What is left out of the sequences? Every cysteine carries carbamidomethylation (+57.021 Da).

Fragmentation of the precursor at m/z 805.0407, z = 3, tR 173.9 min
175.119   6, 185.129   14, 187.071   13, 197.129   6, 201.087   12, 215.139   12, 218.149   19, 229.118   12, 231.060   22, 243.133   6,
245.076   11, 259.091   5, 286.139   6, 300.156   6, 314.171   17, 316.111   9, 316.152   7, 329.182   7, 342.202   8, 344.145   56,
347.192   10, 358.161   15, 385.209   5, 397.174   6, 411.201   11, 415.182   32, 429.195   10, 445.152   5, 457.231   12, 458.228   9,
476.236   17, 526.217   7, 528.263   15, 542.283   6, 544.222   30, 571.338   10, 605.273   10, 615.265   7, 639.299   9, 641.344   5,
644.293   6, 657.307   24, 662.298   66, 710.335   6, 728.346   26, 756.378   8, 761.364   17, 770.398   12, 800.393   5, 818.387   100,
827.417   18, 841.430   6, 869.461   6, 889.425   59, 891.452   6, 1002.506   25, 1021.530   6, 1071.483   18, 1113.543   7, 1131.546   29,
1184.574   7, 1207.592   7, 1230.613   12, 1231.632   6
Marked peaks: y1 = 175.12 | b3 = 411.20 | y4 = 571.34 | y8 = 1021.53 | y10 = 1207.59
Shortlist: {"[Gln->pyro-Glu]-QWIMGDDYTIADMATFPWIR": "65%", "none of these": "35%"}
Observed mass: 2412.100 Da

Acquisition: The specimen is from Cupriavidus metallidurans CH34. Conditions of this sample: medium: Tris-buffered mineral salt medium with sodium gluconate. Cleaved with trypsin. Setup: Orbitrap Exploris 480, HCD.